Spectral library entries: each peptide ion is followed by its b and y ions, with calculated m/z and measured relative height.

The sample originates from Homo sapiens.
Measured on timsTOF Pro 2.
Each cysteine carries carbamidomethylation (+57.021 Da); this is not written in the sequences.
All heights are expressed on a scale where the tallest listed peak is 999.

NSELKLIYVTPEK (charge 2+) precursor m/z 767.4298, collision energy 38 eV
331.125	303	b3
373.208	999	y3
444.209	333	b4
474.256	83	y4
572.304	325	b5
573.324	303	y5
685.388	182	b6
736.388	91	y6
798.472	174	b7
849.472	356	y7
961.535	76	b8
962.556	182	y8
1060.604	76	b9
1090.651	166	y9
1161.651	76	b10
1203.735	227	y10

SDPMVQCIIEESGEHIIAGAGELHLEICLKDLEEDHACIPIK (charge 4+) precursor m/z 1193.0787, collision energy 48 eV
300.119	679	b3
357.250	346	y3
431.159	919	b4
530.228	999	b5
630.364	440	y5
658.286	519	b6
818.317	613	b7
838.460	346	y7
931.401	146	b8
1033.980	133	b19 2+
1416.207	613	y25 2+

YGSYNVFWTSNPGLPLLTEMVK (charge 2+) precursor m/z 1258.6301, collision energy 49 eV
377.222	384	y3
506.264	169	y4
607.312	154	y5
720.396	154	y6
831.367	707	b7
930.533	999	y8
1017.446	507	b8
1118.494	369	b9
1197.691	369	y11
1311.734	676	y12
1319.569	384	b11
1499.814	184	y14
1586.727	200	b14

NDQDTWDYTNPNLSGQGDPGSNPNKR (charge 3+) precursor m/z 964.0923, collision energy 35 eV
358.136	99	b3
386.707	475	y7 2+
435.233	870	y8 2+
473.163	396	b4
492.746	455	y9 2+
521.257	119	y10 2+
574.210	999	b5
657.313	653	y13 2+
760.290	99	b6
770.877	495	y15 2+
819.403	129	y16 2+
869.459	198	y8
875.317	99	b7
876.425	524	y17 2+
926.948	257	y18 2+
1008.480	554	y19 2+
1038.380	228	b8
1065.994	455	y20 2+
1139.428	307	b9
1159.033	445	y21 2+
1169.566	99	y11
1209.557	465	y22 2+
1253.471	218	b10
1267.071	277	y23 2+
1313.619	99	y13
1331.100	475	y24 2+

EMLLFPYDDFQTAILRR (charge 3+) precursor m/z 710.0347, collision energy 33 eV
261.090	626	b2
331.220	173	y2
374.174	686	b3
487.258	433	b4
502.804	599	y8 2+
557.388	67	y4
560.317	306	y9 2+
617.831	193	y10 2+
628.425	280	y5
699.362	173	y11 2+
729.473	346	y6
747.889	539	y12 2+
821.423	999	y13 2+
877.965	366	y14 2+
934.507	200	y15 2+
1004.600	160	y8

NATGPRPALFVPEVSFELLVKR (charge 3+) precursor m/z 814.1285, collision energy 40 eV
186.087	230	b2
303.214	211	y2
439.746	461	b9 2+
496.300	500	y8 2+
513.280	999	b10 2+
515.366	778	y4
562.814	432	b11 2+
610.356	336	y10 2+
611.341	423	b12 2+
628.450	596	y5
658.882	423	y11 2+
708.417	365	y12 2+
757.493	288	y6
878.484	778	b9
904.561	211	y7
906.968	221	b17 2+
991.594	365	y8
1025.553	547	b10
1090.662	250	y9
1124.621	230	b11
1221.674	240	b12
1316.757	490	y11
1350.716	269	b13

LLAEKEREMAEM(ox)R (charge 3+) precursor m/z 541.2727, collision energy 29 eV
227.175	733	b2
322.154	422	y2
427.255	289	b4
469.713	111	y7 2+
485.272	666	b8 2+
522.234	588	y4
534.234	411	y8 2+
598.282	999	y9 2+
650.832	344	b11 2+
662.803	244	y10 2+
698.321	999	y11 2+
754.863	866	y12 2+
840.494	300	b7
938.418	122	y7